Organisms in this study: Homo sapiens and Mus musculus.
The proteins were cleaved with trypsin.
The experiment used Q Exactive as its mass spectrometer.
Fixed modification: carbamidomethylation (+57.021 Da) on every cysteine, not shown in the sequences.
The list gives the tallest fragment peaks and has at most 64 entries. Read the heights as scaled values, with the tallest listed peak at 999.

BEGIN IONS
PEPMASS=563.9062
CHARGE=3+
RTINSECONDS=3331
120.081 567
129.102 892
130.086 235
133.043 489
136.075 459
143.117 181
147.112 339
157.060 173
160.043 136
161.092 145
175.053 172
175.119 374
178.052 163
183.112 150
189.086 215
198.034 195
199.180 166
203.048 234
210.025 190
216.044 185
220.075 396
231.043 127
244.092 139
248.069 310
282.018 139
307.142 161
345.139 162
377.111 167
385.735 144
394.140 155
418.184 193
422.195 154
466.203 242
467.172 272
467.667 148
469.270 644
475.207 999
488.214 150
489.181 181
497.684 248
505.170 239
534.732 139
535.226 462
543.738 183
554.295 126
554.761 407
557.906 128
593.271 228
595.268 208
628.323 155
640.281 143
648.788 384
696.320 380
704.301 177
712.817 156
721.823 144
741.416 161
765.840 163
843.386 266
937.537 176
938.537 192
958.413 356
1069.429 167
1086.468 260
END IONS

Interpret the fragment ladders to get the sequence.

At charge 3+, a precursor m/z of 563.9062 gives a neutral mass of 1688.697 Da.

y ions, from the C-terminus, starting at water plus a proton (19.018):
y1 147.112: +128.094 = K
y2 307.142: +160.030 = C(+57.02)
y3 467.172: +160.030 = C(+57.02)
y4 595.268: +128.096 = K
y5 696.320: +101.052 = T
y6 843.386: +147.066 = F
y7 958.413: +115.027 = D
y8 1086.468: +128.055 = Q
Last y -> MH+ (whole peptide): 603.24 = a gap, left open

Reading the b ions from the N-terminus, with a proton (1.007) as the start:
b2 248.069: +247.062 = maybe C(+57.02) + S; order not shown
b3 377.111: +129.042 = E
b4 505.170: +128.059 = Q

Given the precursor mass, the b ion at 505.170 and the y ion at 1086.468 break bonds that are 99.07 apart: V

These singly charged ions give only part of the sequence: <247.062>EQVQDFTKCCK.

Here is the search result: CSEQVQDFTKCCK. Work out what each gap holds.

247.062: C[Carbamidomethyl]S, 247.063 by calculation
The peptide's calculated mass is 1688.696 Da.

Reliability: 99%
Labelled peaks: [(129.102, "y1-H2O"), (120.081, "Imm-F"), (133.043, "a1"), (535.226, "y8-NH3^2"), (220.075, "a2"), (648.788, "y10-NH3^2"), (696.320, "y5"), (958.413, "y7"), (147.112, "y1"), (248.069, "b2"), (467.172, "y3"), (843.386, "y6"), (1086.468, "y8"), (505.170, "b4"), (130.086, "y1-NH3"), (593.271, "y9^2"), (595.268, "y4"), (543.738, "y8^2"), (377.111, "b3"), (345.139, "internal SEQ"), (307.142, "y2"), (712.817, "y11-H2O^2"), (422.195, "y6^2"), (721.823, "y11^2"), (244.092, "internal QD"), (534.732, "y8-H2O^2"), (557.906, "precursor-H2O^3")]